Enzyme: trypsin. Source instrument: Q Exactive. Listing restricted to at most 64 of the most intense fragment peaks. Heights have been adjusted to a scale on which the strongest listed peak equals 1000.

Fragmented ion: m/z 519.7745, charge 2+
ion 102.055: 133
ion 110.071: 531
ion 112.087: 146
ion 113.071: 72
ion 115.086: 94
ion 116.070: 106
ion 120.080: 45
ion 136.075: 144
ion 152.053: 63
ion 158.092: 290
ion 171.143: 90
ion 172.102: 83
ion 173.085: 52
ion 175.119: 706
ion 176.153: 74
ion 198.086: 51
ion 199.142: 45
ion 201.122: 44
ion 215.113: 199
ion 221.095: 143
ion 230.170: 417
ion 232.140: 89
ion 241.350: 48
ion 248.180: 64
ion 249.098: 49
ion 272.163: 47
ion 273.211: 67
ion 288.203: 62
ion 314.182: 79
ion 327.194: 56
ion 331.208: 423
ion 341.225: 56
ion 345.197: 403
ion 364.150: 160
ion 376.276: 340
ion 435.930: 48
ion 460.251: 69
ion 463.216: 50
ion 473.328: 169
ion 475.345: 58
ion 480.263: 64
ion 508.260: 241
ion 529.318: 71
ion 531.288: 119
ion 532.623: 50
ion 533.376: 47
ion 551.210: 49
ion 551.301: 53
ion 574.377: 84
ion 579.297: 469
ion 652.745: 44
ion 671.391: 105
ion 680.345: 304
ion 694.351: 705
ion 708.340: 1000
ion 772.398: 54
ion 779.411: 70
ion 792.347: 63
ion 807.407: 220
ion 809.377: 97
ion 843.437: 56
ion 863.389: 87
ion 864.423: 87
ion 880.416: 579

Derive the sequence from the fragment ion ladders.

The precursor is at m/z 519.7745, its charge is 2+, and its neutral mass is 1037.534 Da.

Start at 19.018 (water plus a proton) and follow the y series from the C-terminus:
y1 175.119: +156.101 = R
y2 232.140: +57.021 = G
y3 331.208: +99.068 = V
y4 460.251: +129.043 = E
y5 531.288: +71.037 = A
y6 694.351: +163.063 = Y
Step from the last y ion to MH+: 344.19 = D with the terminal +229.16

The b ladder begins at 1.007 (a proton) and is read from the N-terminus:
b1 345.197: +344.190 = D with the terminal +229.16
b2 508.260: +163.063 = Y
b3 579.297: +71.037 = A
b4 708.340: +129.043 = E
b5 807.407: +99.067 = V
b6 864.423: +57.016 = G
Interval from the last b ion to the full peptide (MH+ less H2O): 156.11 = R

We match the spectrum to [+229.1629]-DYAEVGR, calculated mass 1037.534 Da.

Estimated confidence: 99%
Labelled peaks: 175.119 y(1); 232.140 y(2); 331.208 y(3); 460.251 y(4); 531.288 y(5); 694.351 y(6); 345.197 b(1); 508.260 b(2); 579.297 b(3); 708.340 b(4); 807.407 b(5); 864.423 b(6); 158.092 y(1)-NH3; 215.113 y(2)-NH3; 314.182 y(3)-NH3; 480.263 a(2); 551.301 a(3); 680.345 a(4); 779.411 a(5); 364.150 internal YAE; 463.216 internal YAEV; 102.055 imm(E); 112.087 imm(R-NH3); 136.075 imm(Y); 230.170 whole tag